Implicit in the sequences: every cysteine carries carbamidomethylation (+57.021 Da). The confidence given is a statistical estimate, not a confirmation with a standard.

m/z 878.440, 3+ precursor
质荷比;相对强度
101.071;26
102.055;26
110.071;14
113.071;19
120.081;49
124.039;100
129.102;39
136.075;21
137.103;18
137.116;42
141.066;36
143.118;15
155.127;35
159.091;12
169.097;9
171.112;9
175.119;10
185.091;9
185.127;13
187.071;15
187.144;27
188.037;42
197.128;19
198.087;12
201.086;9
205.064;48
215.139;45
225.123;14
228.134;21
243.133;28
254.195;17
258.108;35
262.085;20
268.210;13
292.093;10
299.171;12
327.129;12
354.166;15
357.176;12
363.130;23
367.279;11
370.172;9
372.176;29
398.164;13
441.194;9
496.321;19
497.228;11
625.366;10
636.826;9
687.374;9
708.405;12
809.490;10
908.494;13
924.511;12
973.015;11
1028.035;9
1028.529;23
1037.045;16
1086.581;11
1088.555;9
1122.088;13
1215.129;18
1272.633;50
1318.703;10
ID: GM(+15.99)GEAVQEFVDK(+8.01)EEK(+8.01)DAIEELVK(+8.01)
How sure: almost certain, 99%
Modifications: oxidation on M2, a heavy SILAC label on K12, a heavy SILAC label on K15 and a heavy SILAC label on K23
Calculated mass: 2632.3004 Da
Share of listed intensity explained: 48%
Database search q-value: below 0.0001
Taxon: Homo sapiens
Order not fixed by the main ion series: G1-M2, F9-K12, E13-K15, A17-I18
Fragment annotation:
mz,ion
155.127,y1
254.195,y2
367.279,y3
496.321,y4
625.366,y5
809.490,y7
924.511,y8
1318.703,y11
908.494,y15 2+
973.015,y16 2+
1037.045,y17 2+
1086.581,y18 2+
1122.088,y19 2+
1215.129,y21 2+
205.064,b2
262.085,b3
137.116,y1-H2O
1028.035,y17-H2O 2+
1028.529,y17-NH3 2+
141.066,b2-CH4SO
198.087,b3-CH4SO
327.129,b4-CH4SO
398.164,b5-CH4SO
258.108,internal GEA
299.171,internal AVQ
354.166,internal IEE-H2O
357.176,internal VQE
372.176,internal IEE
101.071,immonium Q
102.055,immonium E
120.081,immonium F

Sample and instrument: Species of origin: Homo sapiens. Conditions of this sample: strain: HEK293T; material: nuclear extract pull-down; extract: mononucleosome pull-down, in-gel digest; bait: H2AK119ub1 mononucleosome and unmodified H2A mononucleosome mixed. Digestion of the proteins employed trypsin. Acquisition: HCD on Q Exactive.